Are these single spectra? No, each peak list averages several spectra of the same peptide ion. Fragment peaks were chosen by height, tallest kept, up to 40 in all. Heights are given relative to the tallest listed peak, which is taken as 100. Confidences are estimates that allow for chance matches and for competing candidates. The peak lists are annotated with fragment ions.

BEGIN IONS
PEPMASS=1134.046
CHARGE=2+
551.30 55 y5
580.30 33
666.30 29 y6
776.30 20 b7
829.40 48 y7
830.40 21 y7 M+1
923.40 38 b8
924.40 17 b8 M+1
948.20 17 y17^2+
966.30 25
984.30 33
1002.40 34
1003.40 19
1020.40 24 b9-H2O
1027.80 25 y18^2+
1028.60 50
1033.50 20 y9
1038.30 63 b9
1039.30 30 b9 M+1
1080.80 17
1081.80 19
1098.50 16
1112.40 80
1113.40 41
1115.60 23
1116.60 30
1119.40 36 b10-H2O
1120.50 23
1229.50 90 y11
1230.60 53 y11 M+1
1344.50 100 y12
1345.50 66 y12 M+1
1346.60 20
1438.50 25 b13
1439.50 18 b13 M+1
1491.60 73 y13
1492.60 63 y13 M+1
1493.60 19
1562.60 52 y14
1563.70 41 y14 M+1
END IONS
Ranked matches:
1) VLC(cam)QGFAFDVPGFYDSGFLK | 99%
Modified residues: carbamidomethylation on C3; Molecular formula: C108H151N23O29S; Share of listed intensity explained: 68%; Backbone bonds with an ion: 10 of 19; Source protein: Ribosyldihydronicotinamide dehydrogenase [quinone] (Nqo2, Q6AY80); Position in protein: 120-139; Protein's organism: Rattus norvegicus; Stretches of unproven order: V1-L2, Q4-F6, V10-P11, G12-F13, S16-K20

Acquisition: Sampled organism(s): Rattus norvegicus. Dissociation method: CID. Fragments were measured at unit resolution, so match them within 0.5 m/z.